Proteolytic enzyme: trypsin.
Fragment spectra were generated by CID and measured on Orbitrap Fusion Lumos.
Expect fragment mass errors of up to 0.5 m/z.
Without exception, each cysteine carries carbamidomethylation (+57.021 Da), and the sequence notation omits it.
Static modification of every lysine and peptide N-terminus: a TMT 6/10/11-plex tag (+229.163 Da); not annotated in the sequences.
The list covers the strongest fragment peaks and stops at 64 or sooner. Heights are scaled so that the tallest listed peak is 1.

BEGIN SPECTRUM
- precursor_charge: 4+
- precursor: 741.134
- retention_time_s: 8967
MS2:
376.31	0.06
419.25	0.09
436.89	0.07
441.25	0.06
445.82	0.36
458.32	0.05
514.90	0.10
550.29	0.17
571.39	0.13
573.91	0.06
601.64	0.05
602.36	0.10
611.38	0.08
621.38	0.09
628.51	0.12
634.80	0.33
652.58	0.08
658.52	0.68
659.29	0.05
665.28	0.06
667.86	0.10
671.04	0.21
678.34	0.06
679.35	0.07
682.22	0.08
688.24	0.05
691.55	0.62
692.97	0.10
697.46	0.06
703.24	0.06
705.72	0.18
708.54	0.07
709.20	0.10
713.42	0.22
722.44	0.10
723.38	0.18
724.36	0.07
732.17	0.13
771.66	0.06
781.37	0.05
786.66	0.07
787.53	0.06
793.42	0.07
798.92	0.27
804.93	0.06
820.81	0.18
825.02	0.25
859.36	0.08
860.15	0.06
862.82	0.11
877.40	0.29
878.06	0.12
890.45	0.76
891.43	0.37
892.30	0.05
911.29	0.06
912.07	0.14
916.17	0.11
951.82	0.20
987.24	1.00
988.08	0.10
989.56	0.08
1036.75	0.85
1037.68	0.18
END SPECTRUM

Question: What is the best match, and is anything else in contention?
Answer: HSQDLAFLSM(ox)LNDIAAVPATAMPFR
How sure: 0.99
Also possible: nothing close

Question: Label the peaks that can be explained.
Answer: 419.25 -> y3; 441.25 -> b6^2; 445.82 -> y8^2; 514.90 -> b7^2; 550.29 -> y4; 571.39 -> b8^2; 621.38 -> y5; 697.46 -> b4; 722.44 -> y6; 859.36 -> b13^2; 890.45 -> y8; 891.43 -> y8 isotope; 916.17 -> b14^2; 951.82 -> b15^2; 987.24 -> b16^2; 989.56 -> y9; 1036.75 -> b17^2

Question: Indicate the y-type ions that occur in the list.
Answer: y3, y4, y5, y6, y8 and y9.

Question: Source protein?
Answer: Fatty acid synthase (FASN, P49327), residues 444 to 468.